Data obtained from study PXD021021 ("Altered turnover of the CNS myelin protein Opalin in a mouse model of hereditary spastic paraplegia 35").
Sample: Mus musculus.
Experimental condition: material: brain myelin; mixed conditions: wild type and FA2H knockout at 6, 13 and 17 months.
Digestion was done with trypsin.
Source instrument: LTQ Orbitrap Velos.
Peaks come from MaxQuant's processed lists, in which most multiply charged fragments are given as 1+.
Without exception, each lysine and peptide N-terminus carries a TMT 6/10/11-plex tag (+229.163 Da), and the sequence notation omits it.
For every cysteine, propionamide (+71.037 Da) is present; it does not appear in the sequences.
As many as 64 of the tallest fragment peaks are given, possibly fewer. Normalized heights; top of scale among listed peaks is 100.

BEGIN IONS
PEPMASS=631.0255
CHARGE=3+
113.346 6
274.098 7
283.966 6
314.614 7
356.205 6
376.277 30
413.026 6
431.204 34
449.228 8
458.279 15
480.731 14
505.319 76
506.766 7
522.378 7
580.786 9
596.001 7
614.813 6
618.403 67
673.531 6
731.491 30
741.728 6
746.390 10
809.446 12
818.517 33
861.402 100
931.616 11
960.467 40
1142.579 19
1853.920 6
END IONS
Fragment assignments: 376.277 y1 | 505.319 y2 | 618.403 y3 | 731.491 y4 | 818.517 y5 | 931.616 y6 | 458.279 b2 | 861.402 b5 | 960.467 b6 | 1142.579 b8-H2O
Putative peptide: DICNDVLSLLEK (very strong)
Calculated monoisotopic mass: 1890.0538 Da | Mass error: +0.5 ppm | Share of listed intensity explained: 71% | Source protein: 14-3-3 protein zeta/delta (Ywhaz, P63101) | Location: 92-103 | Protein's organism: Mus musculus | Observed mass: 1890.055 Da